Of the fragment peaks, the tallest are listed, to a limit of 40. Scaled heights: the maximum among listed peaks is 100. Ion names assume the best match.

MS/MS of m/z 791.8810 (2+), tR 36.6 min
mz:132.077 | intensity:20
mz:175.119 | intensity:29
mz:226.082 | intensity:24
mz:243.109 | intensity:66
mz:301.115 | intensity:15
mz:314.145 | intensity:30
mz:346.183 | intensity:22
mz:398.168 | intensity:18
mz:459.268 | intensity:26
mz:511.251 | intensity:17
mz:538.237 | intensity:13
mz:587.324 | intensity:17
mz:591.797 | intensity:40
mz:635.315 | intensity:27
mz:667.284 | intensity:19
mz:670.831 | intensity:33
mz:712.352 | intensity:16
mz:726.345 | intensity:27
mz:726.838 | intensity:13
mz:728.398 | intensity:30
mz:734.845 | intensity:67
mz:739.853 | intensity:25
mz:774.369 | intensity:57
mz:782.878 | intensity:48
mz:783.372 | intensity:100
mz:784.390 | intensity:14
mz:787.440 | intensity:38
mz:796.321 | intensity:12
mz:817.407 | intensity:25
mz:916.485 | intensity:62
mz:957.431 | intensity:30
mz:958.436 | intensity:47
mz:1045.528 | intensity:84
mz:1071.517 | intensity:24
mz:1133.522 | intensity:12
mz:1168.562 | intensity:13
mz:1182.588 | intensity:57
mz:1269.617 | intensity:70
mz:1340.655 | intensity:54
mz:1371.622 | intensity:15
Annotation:
| m/z | ion |
|---|---|
| 175.12 | y1 |
| 346.18 | y3 |
| 459.27 | y4 |
| 587.32 | y5 |
| 787.44 | y7 |
| 916.49 | y8 |
| 1045.53 | y9 |
| 1182.59 | y10 |
| 591.80 | y10 2+ |
| 1269.62 | y11 |
| 635.32 | y11 2+ |
| 1340.66 | y12 |
| 670.83 | y12 2+ |
| 243.11 | b2 |
| 314.15 | b3 |
| 538.24 | b5 |
| 667.28 | b6 |
| 796.32 | b7 |
| 726.35 | y13-NH3 2+ |
| 226.08 | b2-NH3 |
| 782.88 | parent-H2O 2+ |
| 783.37 | parent-NH3 2+ |
Proposed peptides:
* NQASHEESLQLGNR - 99%
Mods: none; Precursor error: -1.3 ppm; Bonds covered: 10 of 13; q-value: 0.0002; Protein: Outer membrane protein beta-barrel domain-containing protein (PBR_0904, D8DVA4); Position in protein: 377-390; Protein's organism: Segatella baroniae; Order not shown by the fragments: N1-Q2, S8-L9, G12-N13

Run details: The sample material stems from Segatella baroniae B14. Prevotella bryantii B14 was grown anaerobically with or without monensin (ethanol vehicle control) and sampled over 72 h for label-free proteomics. The design compares monensin-treated and control cultures across time points, with triplicate cultures. Conditions of this sample: strain: B14; material: cells; medium: M2-B. Proteins were digested with trypsin. Instrument = Q Exactive HF; fragmentation = HCD.